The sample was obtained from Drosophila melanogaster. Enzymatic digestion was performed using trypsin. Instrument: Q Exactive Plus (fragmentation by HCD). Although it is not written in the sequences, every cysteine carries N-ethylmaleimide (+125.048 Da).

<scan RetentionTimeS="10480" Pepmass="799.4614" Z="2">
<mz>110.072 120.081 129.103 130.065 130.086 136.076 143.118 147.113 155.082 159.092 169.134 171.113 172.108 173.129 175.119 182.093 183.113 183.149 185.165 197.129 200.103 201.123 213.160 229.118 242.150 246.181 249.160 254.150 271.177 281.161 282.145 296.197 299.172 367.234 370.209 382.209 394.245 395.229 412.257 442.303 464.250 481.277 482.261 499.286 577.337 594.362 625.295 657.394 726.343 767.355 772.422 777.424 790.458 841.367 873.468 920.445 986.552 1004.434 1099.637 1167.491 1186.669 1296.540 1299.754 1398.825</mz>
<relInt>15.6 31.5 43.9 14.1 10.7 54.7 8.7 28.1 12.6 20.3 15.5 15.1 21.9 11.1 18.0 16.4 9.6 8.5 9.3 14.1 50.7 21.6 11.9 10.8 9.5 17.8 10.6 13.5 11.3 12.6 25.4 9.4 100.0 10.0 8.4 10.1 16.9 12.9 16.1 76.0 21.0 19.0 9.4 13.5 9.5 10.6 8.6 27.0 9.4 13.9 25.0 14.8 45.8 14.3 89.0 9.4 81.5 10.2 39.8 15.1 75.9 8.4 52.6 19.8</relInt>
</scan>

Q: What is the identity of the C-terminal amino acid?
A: Lysine, symbol K.

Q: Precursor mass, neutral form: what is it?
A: 1596.908 Da, where the mass equals 2 times (m/z − 1.00728).

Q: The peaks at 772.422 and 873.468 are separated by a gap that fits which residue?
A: Here the gap is 101.046, a match for threonine (T) with its residue mass of 101.048.

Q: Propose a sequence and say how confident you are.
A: QAVLSLLTDSQPVVK 0.99

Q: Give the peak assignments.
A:
- y1-H2O, 129.103
- y1-NH3, 130.086
- internal-AV-CO, 143.118
- y1, 147.113
- internal-PV-CO, 169.134
- internal-AV, 171.113
- a2, 172.108
- internal-LS-CO, 173.129
- b2-H2O, 182.093
- internal-LS-H2O, 183.113
- internal-VL-CO, 185.165
- internal-PV, 197.129
- b2, 200.103
- internal-LS, 201.123
- internal-VL, 213.160
- y2, 246.181
- a3, 271.177
- b3-H2O, 281.161
- b3-NH3, 282.145
- internal-PVV, 296.197
- b3, 299.172
- b4-H2O, 394.245
- b4-NH3, 395.229
- b4, 412.257
- y4, 442.303
- b5-H2O, 481.277
- b5-NH3, 482.261
- b5, 499.286
- b6-H2O, 594.362
- y6, 657.394
- y7, 772.422
- parent-H2O++, 790.458
- y8, 873.468
- y9, 986.552
- y10, 1099.637
- y11, 1186.669
- y12, 1299.754
- y13, 1398.825

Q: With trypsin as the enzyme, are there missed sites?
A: No missed cleavages.

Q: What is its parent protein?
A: non-specific serine/threonine protein kinase (Vps15, Q9VHH2), residues 546 to 560.

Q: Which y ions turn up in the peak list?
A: y1, y2, y4, y6, y7, y8, y9, y10, y11, y12 and y13.